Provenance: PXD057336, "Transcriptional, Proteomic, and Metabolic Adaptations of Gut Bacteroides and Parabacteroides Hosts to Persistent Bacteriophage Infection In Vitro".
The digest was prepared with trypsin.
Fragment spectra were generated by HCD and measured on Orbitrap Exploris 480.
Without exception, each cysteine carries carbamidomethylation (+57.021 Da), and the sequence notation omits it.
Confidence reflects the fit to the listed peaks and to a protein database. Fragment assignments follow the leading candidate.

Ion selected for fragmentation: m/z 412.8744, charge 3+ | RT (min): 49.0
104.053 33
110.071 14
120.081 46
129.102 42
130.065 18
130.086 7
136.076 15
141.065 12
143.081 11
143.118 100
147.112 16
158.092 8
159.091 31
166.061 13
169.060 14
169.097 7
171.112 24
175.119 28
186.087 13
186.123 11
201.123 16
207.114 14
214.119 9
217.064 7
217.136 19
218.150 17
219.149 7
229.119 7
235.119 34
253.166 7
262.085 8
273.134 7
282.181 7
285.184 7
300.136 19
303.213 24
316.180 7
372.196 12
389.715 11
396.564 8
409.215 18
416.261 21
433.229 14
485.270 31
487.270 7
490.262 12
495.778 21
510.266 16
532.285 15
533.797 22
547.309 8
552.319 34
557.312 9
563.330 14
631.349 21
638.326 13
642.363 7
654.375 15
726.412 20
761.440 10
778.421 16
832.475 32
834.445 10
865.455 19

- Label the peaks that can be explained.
  175.119,y1
303.213,y2
532.285,y4
631.349,y5
316.180,y5^2
778.421,y6
389.715,y6^2
865.455,y7
433.229,y7^2
186.087,b2
169.060,b2-NH3
158.092,a2
120.081,immonium F
159.091,immonium W

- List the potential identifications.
    ANWSFVNDKR (secure)

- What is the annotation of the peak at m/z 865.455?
  The signal at m/z 865.455 corresponds to y7, namely the last 7 residues (SFVNDKR), charge 1+.

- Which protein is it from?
  Outer membrane protein beta-barrel domain-containing protein (HMPREF2531_05536, A0A139KLZ2, Bacteroides intestinalis), residues 340 to 349; it is shared, with other genes numbering 7.